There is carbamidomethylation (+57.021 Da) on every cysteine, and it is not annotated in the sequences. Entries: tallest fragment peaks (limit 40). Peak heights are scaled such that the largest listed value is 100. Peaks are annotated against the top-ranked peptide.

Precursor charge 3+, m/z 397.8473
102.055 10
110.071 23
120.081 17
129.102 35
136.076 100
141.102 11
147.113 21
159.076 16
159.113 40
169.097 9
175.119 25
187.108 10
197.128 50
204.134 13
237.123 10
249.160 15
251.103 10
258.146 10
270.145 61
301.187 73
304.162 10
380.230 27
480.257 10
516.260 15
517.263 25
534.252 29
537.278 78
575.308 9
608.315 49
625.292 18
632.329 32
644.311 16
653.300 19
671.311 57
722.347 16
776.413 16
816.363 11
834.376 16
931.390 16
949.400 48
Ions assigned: 175.119 [y_1+] | 304.162 [y_2+] | 534.252 [y_4+] | 671.311 [y_5+] | 834.376 [y_6+] | 949.400 [y_7+] | 653.300 [y_5-H2O+] | 816.363 [y_6-H2O+] | 931.390 [y_7-H2O+] | 102.055 [a_1+] | 110.071 [imm H] | 136.076 [imm Y]
Rank 1: ELDYHTEER - 0.99
Calculated mass: 1190.5204 Da
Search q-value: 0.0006
Order not shown by the fragments: E1-L2, T6-E7

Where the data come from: The specimen is from Nicotiana benthamiana. Sample details: material: leaf nuclear fractions and isolated Cajal bodies; extract: fluorescence-activated sorted nuclei and particles, crosslink reversed; method: label-free, Orbitrap Exploris 480, top20 HCD; pooled peak list. Digestion: trypsin. Where isotope peaks gave a fragment's charge, it was converted to its singly charged m/z.